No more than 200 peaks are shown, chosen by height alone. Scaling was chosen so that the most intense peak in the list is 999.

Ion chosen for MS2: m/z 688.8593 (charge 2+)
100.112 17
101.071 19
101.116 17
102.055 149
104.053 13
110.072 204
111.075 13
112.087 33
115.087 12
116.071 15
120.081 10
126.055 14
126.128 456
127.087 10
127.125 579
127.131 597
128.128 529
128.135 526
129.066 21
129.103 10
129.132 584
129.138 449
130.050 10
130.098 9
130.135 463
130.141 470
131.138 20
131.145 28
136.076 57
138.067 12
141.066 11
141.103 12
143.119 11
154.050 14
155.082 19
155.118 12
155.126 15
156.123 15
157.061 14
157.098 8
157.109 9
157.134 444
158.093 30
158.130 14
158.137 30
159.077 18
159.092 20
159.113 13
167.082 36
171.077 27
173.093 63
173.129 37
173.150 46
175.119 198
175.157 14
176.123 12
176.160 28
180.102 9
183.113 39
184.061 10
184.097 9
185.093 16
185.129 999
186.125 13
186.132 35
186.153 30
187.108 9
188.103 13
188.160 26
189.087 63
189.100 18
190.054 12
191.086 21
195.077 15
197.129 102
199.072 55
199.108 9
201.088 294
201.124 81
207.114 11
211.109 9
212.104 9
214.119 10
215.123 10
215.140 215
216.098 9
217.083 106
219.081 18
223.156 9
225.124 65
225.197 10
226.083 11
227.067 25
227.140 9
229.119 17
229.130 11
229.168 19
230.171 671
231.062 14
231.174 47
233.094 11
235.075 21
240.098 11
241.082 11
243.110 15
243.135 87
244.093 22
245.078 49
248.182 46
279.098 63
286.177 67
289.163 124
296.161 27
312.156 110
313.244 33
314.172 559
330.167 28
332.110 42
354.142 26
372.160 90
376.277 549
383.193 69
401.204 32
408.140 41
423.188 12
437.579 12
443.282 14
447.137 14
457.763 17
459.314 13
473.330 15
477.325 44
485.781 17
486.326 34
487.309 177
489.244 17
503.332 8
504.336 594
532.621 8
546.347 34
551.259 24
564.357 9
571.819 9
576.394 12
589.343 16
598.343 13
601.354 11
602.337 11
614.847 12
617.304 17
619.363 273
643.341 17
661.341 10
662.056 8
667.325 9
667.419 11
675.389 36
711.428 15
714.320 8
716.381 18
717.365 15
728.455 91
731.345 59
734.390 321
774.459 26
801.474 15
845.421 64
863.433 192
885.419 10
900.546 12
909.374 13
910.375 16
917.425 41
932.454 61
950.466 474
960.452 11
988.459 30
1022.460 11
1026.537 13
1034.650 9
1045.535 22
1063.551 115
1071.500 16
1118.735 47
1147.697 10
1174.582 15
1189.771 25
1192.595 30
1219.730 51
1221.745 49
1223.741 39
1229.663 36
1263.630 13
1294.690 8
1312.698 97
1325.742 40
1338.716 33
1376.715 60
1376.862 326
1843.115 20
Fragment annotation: 376.277 y1, 504.336 y2, 619.363 y3, 734.390 y4, 863.433 y5, 950.466 y6, 1063.551 y7, 1192.595 y8, 1263.630 y9, 185.129 b2, 314.172 b3, 486.326 y2-18, 487.309 y2-17, 601.354 y3-18, 602.337 y3-17, 716.381 y4-18, 717.365 y4-17, 845.421 y5-18, 932.454 y6-18, 1045.535 y7-18, 1174.582 y8-18, 296.161 b3-18, 157.134 a2, 286.177 a3, 1376.715 p, 173.093 internal AE-28, 173.129 internal LS-28, 183.113 internal LS-18, 189.087 internal SE-28, 199.072 internal SE-18, 201.088 internal AE, 201.124 internal LS, 215.140 internal EL-28, 216.098 internal DQ-28, 217.083 internal SE, 225.124 internal EL-18, 227.067 internal ED-18, 231.062 internal DD, 243.135 internal EL, 244.093 internal DQ, 245.078 internal ED, 312.156 internal ELS-18, 330.167 internal ELS, 332.110 internal SED, 401.204 internal AELS, 447.137 internal SEDD, 101.071 Imm-Q, 102.055 Imm-E, 230.171 whole tag, 126.128 reporter ion, 127.125 reporter ion, 127.131 reporter ion, 128.128 reporter ion, 128.135 reporter ion, 129.132 reporter ion, 129.138 reporter ion, 130.135 reporter ion, 130.141 reporter ion, 131.138 reporter ion, 131.145 reporter ion, 158.137 a2 M+1, 186.132 b2 M+1, 231.174 whole tag M+1
Leading candidate: IAELSEDDQK(tmt) (very high)
Mods: a TMT 6/10/11-plex tag on K10; Chemical formula: C55[13C]4H98N13[15N]O23; Monoisotopic mass: 1375.7034 Da; Intensity explained: 77%; Backbone bonds with an ion: 9 of 9; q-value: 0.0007; Source protein: GTP-binding protein 4 (GTPBP4, Q9BZE4); Location: 296-305; Organism: Homo sapiens; Order not shown by the fragments: none

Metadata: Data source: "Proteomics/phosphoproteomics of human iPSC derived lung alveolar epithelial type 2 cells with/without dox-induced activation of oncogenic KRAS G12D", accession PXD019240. Origin (species): Homo sapiens. Sample conditions: strain: iPSC line with NKX2-1 GFP and SFTPC tdTomato reporters; material: iPSC-derived alveolar epithelial type 2 cells; genotype: doxycycline-inducible KRAS G12D in AAVS1; extract: whole proteome; tmt mix: doxycycline vs vehicle. Proteins were digested with trypsin. Acquisition was done on Q Exactive HF-X. Multiply charged fragments may be listed at their singly charged m/z, since the data were charge-deconvoluted.